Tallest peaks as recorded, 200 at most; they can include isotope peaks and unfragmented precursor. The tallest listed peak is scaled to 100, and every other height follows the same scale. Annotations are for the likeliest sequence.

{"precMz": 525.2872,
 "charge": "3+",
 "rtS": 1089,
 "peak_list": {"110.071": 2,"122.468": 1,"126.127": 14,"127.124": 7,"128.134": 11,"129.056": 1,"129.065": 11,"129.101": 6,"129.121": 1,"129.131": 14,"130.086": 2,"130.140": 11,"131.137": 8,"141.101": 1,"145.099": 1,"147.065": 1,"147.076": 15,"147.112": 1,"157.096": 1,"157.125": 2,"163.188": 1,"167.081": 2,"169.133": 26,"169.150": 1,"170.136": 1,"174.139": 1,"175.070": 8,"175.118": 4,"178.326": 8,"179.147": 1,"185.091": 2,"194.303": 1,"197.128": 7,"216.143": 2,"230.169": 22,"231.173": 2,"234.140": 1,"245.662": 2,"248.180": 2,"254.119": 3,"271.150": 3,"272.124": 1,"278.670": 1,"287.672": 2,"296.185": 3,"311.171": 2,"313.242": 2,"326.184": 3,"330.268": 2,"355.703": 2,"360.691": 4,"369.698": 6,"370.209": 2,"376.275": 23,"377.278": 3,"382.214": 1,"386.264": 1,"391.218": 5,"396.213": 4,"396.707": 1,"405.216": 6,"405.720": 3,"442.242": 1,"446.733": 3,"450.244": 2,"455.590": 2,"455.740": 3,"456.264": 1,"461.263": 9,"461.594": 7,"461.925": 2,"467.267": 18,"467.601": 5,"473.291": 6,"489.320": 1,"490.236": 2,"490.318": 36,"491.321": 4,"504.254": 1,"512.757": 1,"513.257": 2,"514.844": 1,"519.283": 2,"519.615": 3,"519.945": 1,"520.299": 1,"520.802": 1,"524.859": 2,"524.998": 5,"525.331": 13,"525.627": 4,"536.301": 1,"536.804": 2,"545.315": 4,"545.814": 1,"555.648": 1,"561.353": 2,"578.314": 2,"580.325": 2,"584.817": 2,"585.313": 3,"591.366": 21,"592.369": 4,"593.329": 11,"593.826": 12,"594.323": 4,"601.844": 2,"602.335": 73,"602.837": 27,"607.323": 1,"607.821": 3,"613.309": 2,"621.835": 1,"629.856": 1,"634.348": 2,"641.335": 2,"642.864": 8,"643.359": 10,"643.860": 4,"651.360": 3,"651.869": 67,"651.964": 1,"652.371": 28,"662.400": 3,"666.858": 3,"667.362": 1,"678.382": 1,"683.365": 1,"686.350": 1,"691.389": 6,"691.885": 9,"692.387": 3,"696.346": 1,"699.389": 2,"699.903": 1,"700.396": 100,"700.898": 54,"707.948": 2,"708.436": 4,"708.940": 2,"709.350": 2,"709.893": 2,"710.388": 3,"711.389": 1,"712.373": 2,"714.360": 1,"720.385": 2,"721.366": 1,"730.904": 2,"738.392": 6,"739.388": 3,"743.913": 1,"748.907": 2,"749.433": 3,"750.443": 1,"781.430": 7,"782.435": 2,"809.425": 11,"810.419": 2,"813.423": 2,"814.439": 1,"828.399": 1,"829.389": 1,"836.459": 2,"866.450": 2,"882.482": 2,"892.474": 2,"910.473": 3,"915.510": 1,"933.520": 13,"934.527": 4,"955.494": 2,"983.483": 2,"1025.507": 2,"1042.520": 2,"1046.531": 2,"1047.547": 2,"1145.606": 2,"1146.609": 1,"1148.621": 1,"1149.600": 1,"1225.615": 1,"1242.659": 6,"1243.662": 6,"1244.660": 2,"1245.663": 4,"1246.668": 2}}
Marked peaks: y1 +K(tmt) at 376.275, y2 +N at 490.318, y2 2+ at 245.662, y3 +T at 591.366, y3 2+ at 296.185, y4 +A at 662.400, y5 +S at 749.433, y6 +S at 836.459, y7 +P at 933.520, y7 2+ at 467.267, y8 2+ +R at 545.315, y9 2+ +N at 602.335, y10 2+ +V at 651.869, y11 2+ +P at 700.396, y12 2+ +S at 743.913, b2 +SS at 175.070, b3 +P at 272.124, b6 +VNR at 641.335, b7 +P at 738.392, b7 2+ at 369.698, b10 +SSA at 983.483, y2-NH3 at 473.291, y3-NH3 2+ at 287.672, y7-H2O at 915.510, y8-NH3 2+ at 536.804, y9-H2O 2+ at 593.329, y9-NH3 2+ at 593.826, y10-H2O 2+ at 642.864, y10-NH3 2+ at 643.359, y11-H2O 2+ at 691.389, y11-NH3 2+ at 691.885, b7-H2O at 720.385, b7-NH3 at 721.366, b7-H2O 2+ at 360.691, a2 at 147.076, a10 at 955.494, parent-H2O 3+ at 519.283, parent-NH3 3+ at 519.615, internal-SP-CO at 157.096, internal-SP-H2O at 167.081, internal-PV-CO at 169.133, internal-SP at 185.091, internal-PV at 197.128, internal-NR at 271.150, internal-PVN at 311.171, internal-PVNRPS at 651.360, intact tag at 230.169, reporter ion at 126.127, reporter ion at 127.124, reporter ion at 128.134, reporter ion at 129.131, reporter ion at 130.140, reporter ion at 131.137, internal-PV-CO iso1 at 170.136, intact tag iso1 at 231.173, y1 iso1 at 377.278, y2 iso1 at 491.321, parent-NH3 3+ iso1 at 519.945, y8 2+ iso1 at 545.814, y3 iso1 at 592.369, y9-NH3 2+ iso1 at 594.323, y9 2+ iso1 at 602.837, y10-NH3 2+ iso1 at 643.860, y10 2+ iso1 at 652.371, y11-NH3 2+ iso1 at 692.387, y11 2+ iso1 at 700.898, b7 iso1 at 739.388, y5 iso1 at 750.443, y7 iso1 at 934.527
Suggested sequence: SSPVNRPSSATNK(tmt)
Confidence in the match: 99%
PTMs: a TMT 6/10/11-plex tag on K13
Molecular formula: C62[13C]4H113N20[15N]O23
Calculated monoisotopic mass: 1572.8423 Da
Precursor mass error: -1.6 ppm
Share of listed intensity explained: 72%
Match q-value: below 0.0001
From protein: E1A-binding protein p400 (EP400, Q96L91)
Residues: 721-733
Protein's organism: Homo sapiens
Measured neutral mass: 1572.840 Da

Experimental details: Organism of origin: Homo sapiens. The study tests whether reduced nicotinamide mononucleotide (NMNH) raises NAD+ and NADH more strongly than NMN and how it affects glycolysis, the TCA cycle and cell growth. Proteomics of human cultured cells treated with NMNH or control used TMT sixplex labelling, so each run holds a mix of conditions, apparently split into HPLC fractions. Protease for the digest: trypsin. Fragment spectra were generated by HCD and measured on Orbitrap Fusion Lumos.